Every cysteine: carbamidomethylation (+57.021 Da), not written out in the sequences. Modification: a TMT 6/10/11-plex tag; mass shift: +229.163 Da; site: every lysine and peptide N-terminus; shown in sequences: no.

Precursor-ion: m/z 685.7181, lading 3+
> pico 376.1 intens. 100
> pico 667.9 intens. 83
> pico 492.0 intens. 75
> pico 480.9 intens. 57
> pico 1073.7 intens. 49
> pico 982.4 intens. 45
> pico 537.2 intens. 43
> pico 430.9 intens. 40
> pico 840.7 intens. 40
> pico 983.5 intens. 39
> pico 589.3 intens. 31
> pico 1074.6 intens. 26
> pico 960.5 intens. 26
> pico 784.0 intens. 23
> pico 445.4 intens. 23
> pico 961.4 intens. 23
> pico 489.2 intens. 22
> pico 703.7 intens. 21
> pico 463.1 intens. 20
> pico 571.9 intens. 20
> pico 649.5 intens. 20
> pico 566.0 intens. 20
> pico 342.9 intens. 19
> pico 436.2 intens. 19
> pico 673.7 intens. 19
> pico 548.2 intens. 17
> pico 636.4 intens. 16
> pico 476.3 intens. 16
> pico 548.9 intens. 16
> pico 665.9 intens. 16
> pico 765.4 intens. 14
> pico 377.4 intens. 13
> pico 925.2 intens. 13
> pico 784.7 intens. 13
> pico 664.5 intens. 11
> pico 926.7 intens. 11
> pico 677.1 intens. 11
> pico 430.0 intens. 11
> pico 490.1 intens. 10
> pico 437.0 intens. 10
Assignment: VFLVGSGAIGCEM(ox)LK - confident, 99%
Modifications: oxidation on M13
Monoisotopic mass: 2054.1310 Da
Mass error: +0.7 ppm
Backbone bonds with an ion: 10 of 14
Neutral mass: 2054.132 Da
Order taken from the database: V1-F2, V4-G7
Assignments:
376.1: y1
492.0: y6++
480.9: b8++
1073.7: b9
982.4: y6
537.2: b9++
840.7: b14++
589.3: b3
1074.6: b9 isotope
960.5: b8
784.0: b13++
445.4: b7++
489.2: y2
566.0: b10++
436.2: b7-H2O++
548.2: y7++
636.4: y3
476.3: b2
765.4: y4

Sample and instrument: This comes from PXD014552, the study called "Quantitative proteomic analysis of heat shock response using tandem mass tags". Biological source: Saccharomyces cerevisiae. Conditions of this sample: run type: fraction series; method: TMT 2-plex, multinotch SPS-MS3, Orbitrap Fusion; fraction: super-fraction 8. Fragment masses are of low resolution, good to about 0.5 m/z.